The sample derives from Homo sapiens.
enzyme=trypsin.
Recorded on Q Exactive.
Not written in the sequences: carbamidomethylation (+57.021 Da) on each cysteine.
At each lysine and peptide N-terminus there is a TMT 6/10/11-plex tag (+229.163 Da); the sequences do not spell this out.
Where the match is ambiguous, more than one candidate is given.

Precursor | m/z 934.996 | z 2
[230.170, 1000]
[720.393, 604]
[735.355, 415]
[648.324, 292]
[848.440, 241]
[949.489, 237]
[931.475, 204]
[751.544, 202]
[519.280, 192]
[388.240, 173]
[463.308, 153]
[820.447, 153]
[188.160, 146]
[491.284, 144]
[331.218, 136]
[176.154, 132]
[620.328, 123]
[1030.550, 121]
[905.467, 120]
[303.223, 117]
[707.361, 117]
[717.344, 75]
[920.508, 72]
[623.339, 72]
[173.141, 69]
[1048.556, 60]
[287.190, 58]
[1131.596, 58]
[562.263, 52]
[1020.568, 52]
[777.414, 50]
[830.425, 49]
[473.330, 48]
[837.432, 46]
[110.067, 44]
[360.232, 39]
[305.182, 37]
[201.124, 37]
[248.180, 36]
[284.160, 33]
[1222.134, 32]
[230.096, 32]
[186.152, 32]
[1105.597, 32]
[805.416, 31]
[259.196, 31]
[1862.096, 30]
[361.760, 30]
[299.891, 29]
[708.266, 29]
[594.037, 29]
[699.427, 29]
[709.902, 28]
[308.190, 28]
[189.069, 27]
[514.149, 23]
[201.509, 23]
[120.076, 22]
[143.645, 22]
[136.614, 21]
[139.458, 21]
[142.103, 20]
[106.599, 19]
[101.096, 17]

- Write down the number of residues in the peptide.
  Residues: 13.

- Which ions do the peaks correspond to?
  y2 +SK (463.308), y3 +C (623.339), y4 +P (720.393), y6 +VT (920.508), b1 +T (331.218), b2 +G (388.240), b3 +M (519.280), b4 +E (648.324), b5 +S (735.355), b6 +L (848.440), b7 +T (949.489), b8 +V (1048.556), b5-H2O (717.344), b6-H2O (830.425), b7-H2O (931.475), b8-H2O (1030.550), b9-H2O (1131.596), a1 (303.223), a3 (491.284), a4 (620.328), a5 (707.361), a6 (820.447), a8 (1020.568), GM internal (189.069), SL internal (201.124), whole tag (230.170)

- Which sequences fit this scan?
  1) TGMESLTVTPCSK (0.99)

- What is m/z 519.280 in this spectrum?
  Identity of m/z 519.280: b3 - the first 3 residues (TGM), charge 1+.

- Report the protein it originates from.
  Pre-mRNA-splicing factor ATP-dependent RNA helicase DHX16 (DHX16, O60231), residues 704 to 716.

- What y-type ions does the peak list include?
  y2, y3, y4 and y6.

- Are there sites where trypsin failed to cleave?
  It has none.